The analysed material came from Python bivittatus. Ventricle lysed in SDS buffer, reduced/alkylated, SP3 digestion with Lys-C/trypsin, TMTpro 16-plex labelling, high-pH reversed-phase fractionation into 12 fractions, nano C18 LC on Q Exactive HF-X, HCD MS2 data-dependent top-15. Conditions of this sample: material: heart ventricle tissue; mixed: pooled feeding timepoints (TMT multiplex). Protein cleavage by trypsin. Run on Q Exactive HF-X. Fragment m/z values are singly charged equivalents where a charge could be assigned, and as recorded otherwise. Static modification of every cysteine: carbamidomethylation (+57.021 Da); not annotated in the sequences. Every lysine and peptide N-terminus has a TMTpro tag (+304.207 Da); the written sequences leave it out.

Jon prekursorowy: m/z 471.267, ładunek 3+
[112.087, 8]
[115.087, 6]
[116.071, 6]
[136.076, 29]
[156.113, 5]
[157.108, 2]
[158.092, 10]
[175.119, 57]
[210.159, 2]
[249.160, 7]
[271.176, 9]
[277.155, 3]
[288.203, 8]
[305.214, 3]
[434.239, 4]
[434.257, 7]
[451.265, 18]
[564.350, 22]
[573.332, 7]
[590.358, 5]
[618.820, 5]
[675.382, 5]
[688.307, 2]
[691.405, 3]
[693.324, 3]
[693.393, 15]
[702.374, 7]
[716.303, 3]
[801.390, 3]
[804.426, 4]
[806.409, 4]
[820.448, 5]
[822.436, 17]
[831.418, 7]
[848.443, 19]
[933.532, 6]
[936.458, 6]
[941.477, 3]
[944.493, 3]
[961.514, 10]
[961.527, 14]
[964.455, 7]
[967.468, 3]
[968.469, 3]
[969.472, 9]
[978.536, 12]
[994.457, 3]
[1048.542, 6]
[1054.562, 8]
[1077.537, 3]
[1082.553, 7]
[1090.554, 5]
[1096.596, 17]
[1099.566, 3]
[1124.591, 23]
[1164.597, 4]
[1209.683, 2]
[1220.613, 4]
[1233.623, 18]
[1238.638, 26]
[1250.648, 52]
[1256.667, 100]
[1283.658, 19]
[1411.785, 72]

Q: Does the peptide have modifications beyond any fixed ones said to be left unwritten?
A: No.

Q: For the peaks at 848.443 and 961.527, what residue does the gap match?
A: Spacing 113.084 -> leucine or isoleucine (L/I), residue mass 113.084.

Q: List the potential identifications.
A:
- EREELYIR (near certain)

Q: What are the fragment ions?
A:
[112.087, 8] immonium R-NH3
[115.087, 6] ?
[116.071, 6] ?
[136.076, 29] immonium Y
[156.113, 5] ?
[157.108, 2] y1-H2O
[158.092, 10] y1-NH3
[175.119, 57] y1
[210.159, 2] ?
[249.160, 7] LY-CO internal
[271.176, 9] y2-NH3
[277.155, 3] LY internal
[288.203, 8] y2
[305.214, 3] cleaved tag
[434.239, 4] y3-NH3
[434.257, 7] b1
[451.265, 18] y3
[564.350, 22] y4
[573.332, 7] b2-NH3
[590.358, 5] b2
[618.820, 5] ?
[675.382, 5] y5-H2O
[688.307, 2] ?
[691.405, 3] a3
[693.324, 3] ?
[693.393, 15] y5
[702.374, 7] b3-NH3
[716.303, 3] ?
[801.390, 3] ?
[804.426, 4] y6-H2O
[806.409, 4] ?
[820.448, 5] a4
[822.436, 17] y6
[831.418, 7] b4-NH3
[848.443, 19] b4
[933.532, 6] a5
[936.458, 6] ?
[941.477, 3] ?
[944.493, 3] b5-NH3
[961.514, 10] y7-NH3
[961.527, 14] b5
[964.455, 7] ?
[967.468, 3] ?
[968.469, 3] ?
[969.472, 9] ?
[978.536, 12] y7
[994.457, 3] ?
[1048.542, 6] ?
[1054.562, 8] ?
[1077.537, 3] ?
[1082.553, 7] ?
[1090.554, 5] ?
[1096.596, 17] a6
[1099.566, 3] ?
[1124.591, 23] b6
[1164.597, 4] ?
[1209.683, 2] ?
[1220.613, 4] ?
[1233.623, 18] ?
[1238.638, 26] ?
[1250.648, 52] ?
[1256.667, 100] ?
[1283.658, 19] ?
[1411.785, 72] precursor

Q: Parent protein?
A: Collagen alpha-1(XVIII) chain (COL18A1, A0A9F2WEF8), residues 901 to 908.